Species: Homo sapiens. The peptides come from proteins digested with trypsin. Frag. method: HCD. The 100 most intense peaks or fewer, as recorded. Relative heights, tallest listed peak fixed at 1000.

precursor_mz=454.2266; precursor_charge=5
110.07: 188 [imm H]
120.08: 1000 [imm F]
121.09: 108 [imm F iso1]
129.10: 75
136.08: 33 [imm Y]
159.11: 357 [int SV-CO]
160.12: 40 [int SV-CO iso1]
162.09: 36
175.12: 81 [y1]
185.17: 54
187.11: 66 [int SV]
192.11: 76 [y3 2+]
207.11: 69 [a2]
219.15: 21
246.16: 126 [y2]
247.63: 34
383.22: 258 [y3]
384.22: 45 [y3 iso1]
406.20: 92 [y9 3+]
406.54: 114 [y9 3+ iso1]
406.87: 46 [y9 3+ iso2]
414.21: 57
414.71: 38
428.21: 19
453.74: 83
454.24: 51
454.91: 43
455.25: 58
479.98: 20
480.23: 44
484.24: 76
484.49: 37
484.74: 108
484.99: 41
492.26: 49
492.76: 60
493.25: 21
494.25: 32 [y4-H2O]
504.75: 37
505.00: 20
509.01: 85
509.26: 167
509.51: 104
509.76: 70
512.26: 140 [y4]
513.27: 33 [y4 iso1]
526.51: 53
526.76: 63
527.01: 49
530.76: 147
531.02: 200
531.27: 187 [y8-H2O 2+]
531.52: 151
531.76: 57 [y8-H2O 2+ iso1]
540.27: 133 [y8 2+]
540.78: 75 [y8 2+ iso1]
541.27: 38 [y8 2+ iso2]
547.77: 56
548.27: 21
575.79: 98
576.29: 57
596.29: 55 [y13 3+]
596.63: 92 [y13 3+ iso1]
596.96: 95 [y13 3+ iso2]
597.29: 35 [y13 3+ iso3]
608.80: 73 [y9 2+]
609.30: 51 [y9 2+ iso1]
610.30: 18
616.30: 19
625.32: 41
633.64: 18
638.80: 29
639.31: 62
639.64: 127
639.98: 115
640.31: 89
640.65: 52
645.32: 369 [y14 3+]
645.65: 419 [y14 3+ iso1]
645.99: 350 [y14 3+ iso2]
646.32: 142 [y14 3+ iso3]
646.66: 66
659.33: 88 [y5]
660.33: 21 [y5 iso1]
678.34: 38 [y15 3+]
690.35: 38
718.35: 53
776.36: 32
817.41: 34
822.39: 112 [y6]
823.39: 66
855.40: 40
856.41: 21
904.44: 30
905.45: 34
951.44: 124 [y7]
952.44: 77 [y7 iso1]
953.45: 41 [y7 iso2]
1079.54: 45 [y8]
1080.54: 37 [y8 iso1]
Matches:
1) FSVFYRNHHKEYFQ(+0.98)HAR 0.99
Calculated mass: 2266.0821 Da
Backbone bonds with an ion: 12 of 16
Source protein: Phytanoyl-CoA hydroxylase-interacting protein (PHYHIP, Q92561)
Protein's organism: Homo sapiens
Neutral mass: 2266.097 Da
Order not shown by the fragments: F1-S2, Y5-H8